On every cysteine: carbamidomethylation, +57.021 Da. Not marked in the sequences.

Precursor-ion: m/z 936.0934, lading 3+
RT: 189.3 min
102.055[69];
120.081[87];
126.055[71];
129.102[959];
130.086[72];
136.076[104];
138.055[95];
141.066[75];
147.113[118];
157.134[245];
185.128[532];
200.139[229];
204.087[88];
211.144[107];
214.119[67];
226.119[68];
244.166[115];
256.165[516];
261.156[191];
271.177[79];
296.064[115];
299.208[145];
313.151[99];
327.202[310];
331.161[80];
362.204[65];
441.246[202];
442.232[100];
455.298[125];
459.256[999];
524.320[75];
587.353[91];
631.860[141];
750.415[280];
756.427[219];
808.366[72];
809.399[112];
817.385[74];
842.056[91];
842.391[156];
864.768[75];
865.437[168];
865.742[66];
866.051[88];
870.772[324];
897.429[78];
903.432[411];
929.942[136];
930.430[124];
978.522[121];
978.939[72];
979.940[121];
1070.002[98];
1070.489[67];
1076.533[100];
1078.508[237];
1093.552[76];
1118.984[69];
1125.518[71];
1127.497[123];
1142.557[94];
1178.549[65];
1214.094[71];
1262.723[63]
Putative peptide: LAAAKS[+79.9663]LDFFRS[+79.9663]MDDIDYKPTNK, 0.99
PTMs: phosphorylation on S6 and phosphorylation on S12 | Elemental formula: C118H186N30O43P2S | Theoretical neutral mass: 2805.2486 Da | Share of listed intensity explained: 68% | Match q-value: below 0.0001 | Species: Homo sapiens
Ion assignments:
mz,ion
147.11,y1
261.16,y2
362.20,y3
459.26,y4
587.35,y5
750.42,y6
865.44,y7
978.52,y8
1093.55,y9
978.94,y15++
185.13,b2
256.17,b3
327.20,b4
455.30,b5
129.10,y1-H2O
130.09,y1-NH3
441.25,y4-H2O
442.23,y4-NH3
1076.53,y9-NH3
929.94,y15-H3PO4++
524.32,b6-H3PO4
808.37,b14-H3PO4++
979.94,b17-H3PO4++
1125.52,b19-H3PO4++
157.13,a2
299.21,a4
903.43,precursor-H3PO4+++
200.14,internal-AK
214.12,internal-AAA
271.18,internal-AAK
313.15,internal-PTN
120.08,F immonium
136.08,Y immonium

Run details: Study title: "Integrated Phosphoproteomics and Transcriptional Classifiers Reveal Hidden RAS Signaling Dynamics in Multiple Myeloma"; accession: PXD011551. Source species: Homo sapiens. Recorded for this sample: health: multiple myeloma; strain: MM.1S; extract: phosphopeptide enrichment (Fe3+-IMAC). Protein cleavage by trypsin. Peptides were fragmented with HCD and the spectra were recorded on Q Exactive Plus.